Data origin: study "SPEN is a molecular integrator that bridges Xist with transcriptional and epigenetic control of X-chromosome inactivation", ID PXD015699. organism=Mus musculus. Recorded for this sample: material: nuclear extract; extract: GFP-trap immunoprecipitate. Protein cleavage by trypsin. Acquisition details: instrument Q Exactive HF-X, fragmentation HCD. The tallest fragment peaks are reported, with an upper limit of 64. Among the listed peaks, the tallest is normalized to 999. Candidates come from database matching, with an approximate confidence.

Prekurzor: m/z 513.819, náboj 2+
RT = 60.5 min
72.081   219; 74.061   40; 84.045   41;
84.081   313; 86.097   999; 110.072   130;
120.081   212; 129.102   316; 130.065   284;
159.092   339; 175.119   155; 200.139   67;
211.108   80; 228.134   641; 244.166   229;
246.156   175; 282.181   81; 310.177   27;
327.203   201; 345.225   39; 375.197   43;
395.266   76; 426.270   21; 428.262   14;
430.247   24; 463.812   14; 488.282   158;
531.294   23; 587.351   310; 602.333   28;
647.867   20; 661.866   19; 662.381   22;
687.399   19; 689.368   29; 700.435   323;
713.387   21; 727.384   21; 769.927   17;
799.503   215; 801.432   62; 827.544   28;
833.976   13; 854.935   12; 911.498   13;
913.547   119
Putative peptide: INVLVLEAR (prob. 99%)
Modified residues: none | Calculated monoisotopic mass: 1025.6233 Da | Bonds covered: 8 of 8 | From protein: Amine oxidase [flavin-containing] A (Maoa, Q64133) | Residues: 37-45 | Taxon: Mus musculus
Peak identities: 72.081 V immonium, 84.045 E-H2O immonium, 86.097 L/I immonium, 175.119 y1, 200.139 a2, 211.108 b2-NH3, 228.134 b2, 246.156 y2, 310.177 b3-NH3, 327.203 b3, 375.197 y3, 426.270 internal NVLV, 488.282 y4, 587.351 y5, 700.435 y6, 799.503 y7, 913.547 y8